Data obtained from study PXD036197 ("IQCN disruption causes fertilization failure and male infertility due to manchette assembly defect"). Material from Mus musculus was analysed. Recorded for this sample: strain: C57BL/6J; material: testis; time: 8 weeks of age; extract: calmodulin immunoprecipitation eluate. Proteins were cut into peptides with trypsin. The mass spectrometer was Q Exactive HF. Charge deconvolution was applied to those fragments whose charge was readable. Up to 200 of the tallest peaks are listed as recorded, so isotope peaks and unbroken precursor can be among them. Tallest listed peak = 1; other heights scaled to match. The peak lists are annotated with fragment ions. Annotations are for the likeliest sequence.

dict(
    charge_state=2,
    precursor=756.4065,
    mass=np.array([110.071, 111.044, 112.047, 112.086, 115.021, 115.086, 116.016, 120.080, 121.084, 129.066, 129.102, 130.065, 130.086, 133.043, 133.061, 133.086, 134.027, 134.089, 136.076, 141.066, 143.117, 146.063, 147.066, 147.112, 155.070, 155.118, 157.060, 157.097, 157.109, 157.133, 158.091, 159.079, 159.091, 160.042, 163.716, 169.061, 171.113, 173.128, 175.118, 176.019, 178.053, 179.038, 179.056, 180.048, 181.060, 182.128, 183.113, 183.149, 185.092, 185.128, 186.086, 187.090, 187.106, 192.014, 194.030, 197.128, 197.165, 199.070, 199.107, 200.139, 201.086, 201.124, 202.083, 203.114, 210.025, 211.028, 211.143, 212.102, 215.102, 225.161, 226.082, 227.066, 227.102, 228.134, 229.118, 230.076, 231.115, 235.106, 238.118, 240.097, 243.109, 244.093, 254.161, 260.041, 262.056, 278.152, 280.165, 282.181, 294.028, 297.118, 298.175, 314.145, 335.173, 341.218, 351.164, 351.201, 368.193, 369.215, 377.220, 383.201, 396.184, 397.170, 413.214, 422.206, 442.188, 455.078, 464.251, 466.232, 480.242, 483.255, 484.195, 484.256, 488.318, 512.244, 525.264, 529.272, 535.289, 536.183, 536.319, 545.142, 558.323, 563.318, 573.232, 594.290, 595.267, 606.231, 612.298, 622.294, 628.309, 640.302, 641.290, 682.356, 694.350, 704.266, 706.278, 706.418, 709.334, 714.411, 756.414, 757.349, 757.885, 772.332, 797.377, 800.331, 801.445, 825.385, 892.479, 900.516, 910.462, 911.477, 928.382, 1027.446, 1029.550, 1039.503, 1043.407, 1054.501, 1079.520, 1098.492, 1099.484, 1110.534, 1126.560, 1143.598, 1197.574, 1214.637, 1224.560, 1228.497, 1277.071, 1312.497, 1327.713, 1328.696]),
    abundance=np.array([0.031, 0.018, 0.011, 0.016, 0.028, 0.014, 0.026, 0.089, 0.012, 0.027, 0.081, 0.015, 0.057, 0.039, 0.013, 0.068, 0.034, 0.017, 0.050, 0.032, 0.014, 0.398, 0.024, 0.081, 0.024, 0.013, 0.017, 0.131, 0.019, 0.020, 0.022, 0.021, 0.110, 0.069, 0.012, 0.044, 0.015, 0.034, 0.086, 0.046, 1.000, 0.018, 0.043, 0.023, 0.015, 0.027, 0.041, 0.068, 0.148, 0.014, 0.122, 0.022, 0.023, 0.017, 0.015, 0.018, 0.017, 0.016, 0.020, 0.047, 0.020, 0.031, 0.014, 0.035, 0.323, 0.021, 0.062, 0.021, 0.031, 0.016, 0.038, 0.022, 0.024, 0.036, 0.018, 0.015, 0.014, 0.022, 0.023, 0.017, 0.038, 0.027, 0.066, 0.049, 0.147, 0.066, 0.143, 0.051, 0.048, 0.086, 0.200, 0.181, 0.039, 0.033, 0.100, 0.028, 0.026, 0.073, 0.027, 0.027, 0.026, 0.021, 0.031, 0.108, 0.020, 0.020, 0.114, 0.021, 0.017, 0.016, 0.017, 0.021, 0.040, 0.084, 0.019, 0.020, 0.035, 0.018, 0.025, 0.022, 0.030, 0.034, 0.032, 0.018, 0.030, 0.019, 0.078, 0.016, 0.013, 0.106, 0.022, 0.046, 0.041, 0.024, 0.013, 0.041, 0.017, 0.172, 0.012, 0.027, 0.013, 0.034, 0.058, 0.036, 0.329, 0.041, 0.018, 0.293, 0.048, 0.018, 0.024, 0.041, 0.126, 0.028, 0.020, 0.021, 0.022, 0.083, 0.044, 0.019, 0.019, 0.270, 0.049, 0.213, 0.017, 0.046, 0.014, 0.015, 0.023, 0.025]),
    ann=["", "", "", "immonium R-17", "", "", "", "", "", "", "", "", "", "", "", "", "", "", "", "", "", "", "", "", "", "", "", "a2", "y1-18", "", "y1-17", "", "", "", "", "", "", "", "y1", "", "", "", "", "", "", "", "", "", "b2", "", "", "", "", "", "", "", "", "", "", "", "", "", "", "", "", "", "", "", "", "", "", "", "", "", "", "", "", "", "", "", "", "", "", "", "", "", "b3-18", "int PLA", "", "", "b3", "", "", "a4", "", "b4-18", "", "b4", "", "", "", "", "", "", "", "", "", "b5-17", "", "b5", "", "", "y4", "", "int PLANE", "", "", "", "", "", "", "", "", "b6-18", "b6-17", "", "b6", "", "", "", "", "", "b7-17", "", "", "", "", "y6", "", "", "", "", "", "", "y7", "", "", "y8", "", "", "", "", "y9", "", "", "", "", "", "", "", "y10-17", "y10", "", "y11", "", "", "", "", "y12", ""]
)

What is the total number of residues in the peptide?
14 residues long.

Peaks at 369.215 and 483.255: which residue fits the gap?
Taking the difference yields 114.040, in agreement with asparagine (N), residue mass 114.043.

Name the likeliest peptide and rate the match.
SPLANEVSPETVLR (0.99)

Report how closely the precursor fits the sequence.
The mass error is -0.4 ppm, as the calculated m/z is 756.4068.

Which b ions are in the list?
b2, b3, b4, b5 and b6.

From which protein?
Interferon-inducible GTPase 5 (Irgc, Q8C262), residues 331 to 344.

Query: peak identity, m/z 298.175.
m/z 298.175: b3, the first 3 residues (SPL), charge 1+.